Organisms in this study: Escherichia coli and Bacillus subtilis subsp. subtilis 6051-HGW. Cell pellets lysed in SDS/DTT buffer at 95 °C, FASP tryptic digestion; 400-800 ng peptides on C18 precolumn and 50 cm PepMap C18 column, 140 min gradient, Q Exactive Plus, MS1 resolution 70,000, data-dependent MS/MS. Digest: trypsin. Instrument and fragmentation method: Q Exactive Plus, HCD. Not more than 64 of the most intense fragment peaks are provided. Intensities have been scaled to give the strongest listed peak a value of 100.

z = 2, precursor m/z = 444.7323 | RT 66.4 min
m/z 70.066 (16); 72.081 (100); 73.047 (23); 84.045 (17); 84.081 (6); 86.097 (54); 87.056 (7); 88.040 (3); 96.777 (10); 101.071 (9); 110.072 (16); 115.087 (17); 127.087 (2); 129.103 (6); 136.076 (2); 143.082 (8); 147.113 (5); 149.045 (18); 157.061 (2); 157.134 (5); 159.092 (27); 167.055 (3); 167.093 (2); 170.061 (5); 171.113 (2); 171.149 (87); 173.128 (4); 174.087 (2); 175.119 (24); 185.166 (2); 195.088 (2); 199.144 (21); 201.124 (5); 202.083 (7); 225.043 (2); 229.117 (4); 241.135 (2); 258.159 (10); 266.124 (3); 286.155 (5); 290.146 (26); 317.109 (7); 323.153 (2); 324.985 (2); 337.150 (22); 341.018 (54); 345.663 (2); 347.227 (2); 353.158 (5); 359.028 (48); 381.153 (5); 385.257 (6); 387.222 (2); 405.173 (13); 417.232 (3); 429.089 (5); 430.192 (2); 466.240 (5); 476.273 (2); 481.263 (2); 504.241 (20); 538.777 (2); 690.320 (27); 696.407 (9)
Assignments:
175.12,y1 +R
290.15,y2 +D
405.17,y3 +D
504.24,y4 +V
690.32,y5 +W
345.66,y5++
199.14,b2 +VV
337.15,y5-NH3++
171.15,a2
258.16,int(VW-CO)
286.16,int(VW)
72.08,Imm-V
88.04,Imm-D
159.09,Imm-W
Candidate sequences:
1) VVWVDDR (0.99)
Modifications: none | Molecular formula: C40H61N11O12 | Calculated monoisotopic mass: 887.4501 Da | Error: -0.1 ppm | Matched intensity: 47% | Bonds covered: 5 of 6 | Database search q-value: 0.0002 | Protein match: NADP-specific glutamate dehydrogenase (gdhA, P00370) | Location: 65-71 | Observed mass: 887.450 Da
Likely co-fragmented peptide: NSDIQPTVESLK, charge 3, m/z 444.23; its peaks: y1 147.11, b2 202.08, b3 317.11, y3 347.23, b4 430.19, y4 476.27